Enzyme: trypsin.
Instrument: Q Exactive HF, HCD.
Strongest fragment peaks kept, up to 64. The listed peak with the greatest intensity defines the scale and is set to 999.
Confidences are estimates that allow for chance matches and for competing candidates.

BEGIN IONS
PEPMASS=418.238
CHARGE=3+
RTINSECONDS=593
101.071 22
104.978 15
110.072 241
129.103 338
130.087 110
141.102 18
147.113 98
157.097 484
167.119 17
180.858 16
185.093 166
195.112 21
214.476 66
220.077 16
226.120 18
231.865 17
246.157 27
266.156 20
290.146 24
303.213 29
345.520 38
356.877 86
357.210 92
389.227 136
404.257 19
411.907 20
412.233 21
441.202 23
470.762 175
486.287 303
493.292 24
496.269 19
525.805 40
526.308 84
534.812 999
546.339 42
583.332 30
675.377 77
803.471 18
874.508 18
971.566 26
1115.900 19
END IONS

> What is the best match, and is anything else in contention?
SPPPAKEAARTK - 99%

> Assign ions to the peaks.
534.81 [y10²⁺], 157.10 [a2], 129.10 [y1-H2O], 486.29 [y9²⁺], 185.09 [b2], 389.23 [y11³⁺], 130.09 [y1-NH3], 147.11 [y1], 357.21 [y10³⁺ M+1], 356.88 [y10³⁺], 526.31 [y10-NH3²⁺], 675.38 [y6], 546.34 [y5], 525.81 [y10-H2O²⁺], 583.33 [y11²⁺], 971.57 [y9], 195.11 [int. PP], 412.23 [prec-H2O³⁺], 404.26 [y3], 874.51 [y8], 803.47 [y7], 167.12 [int. PP-CO]